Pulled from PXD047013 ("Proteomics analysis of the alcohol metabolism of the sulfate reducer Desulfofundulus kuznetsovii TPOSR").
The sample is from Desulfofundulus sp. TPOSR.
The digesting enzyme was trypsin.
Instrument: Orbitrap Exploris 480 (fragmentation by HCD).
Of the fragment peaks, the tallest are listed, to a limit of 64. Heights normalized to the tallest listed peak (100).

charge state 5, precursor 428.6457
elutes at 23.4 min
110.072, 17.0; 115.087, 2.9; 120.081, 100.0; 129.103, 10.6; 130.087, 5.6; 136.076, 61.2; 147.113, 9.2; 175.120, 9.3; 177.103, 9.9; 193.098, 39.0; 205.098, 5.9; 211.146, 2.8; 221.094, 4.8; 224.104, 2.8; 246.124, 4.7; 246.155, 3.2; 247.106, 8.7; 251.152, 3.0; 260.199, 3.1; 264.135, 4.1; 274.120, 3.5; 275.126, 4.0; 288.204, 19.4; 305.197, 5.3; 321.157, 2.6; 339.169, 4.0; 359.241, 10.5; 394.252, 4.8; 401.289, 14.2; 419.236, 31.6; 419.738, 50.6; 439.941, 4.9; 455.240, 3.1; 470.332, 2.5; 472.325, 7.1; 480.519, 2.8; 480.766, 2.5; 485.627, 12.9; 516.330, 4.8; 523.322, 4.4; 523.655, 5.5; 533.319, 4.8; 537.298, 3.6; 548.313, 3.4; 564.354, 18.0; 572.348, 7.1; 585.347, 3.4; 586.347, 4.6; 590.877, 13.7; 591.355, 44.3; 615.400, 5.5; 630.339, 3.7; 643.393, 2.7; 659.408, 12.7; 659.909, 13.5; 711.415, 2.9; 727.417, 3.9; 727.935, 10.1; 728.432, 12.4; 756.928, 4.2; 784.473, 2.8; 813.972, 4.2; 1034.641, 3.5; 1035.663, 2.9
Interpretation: FGYGFIHHPDRLTKPLIK - 99%
PTMs: none
Chemical formula: C103H155N27O23
Precursor mass error: +6.2 ppm
Explained intensity: 62%
Bonds covered: 10 of 17
Neutral mass: 2138.192 Da
Order not fixed by the main ion series: F1-G2, P9-K14, P15-L16
Peak annotations: 110.072 -> imm. H | 120.081 -> imm. F | 129.103 -> y1-H2O | 130.087 -> y1-NH3 | 136.076 -> imm. Y | 147.113 -> y1 | 177.103 -> a2 | 193.098 -> GY-CO internal | 205.098 -> b2 | 211.146 -> PL internal | 221.094 -> GY internal | 251.152 -> IH internal | 260.199 -> y2 | 275.126 -> HH internal | 394.252 -> y10(3+) | 439.941 -> y11(3+) | 455.240 -> GFIH internal | 470.332 -> y4 | 485.627 -> y12(3+) | 523.322 -> y13(3+) | 523.655 -> y13(3+) isotope | 572.348 -> y14(3+) | 590.877 -> y10(2+) | 591.355 -> y15(3+) | 659.408 -> y11(2+) | 659.909 -> y11(2+) isotope | 711.415 -> PDRLTK internal | 727.935 -> y12(2+) | 728.432 -> y12(2+) isotope | 784.473 -> y13(2+)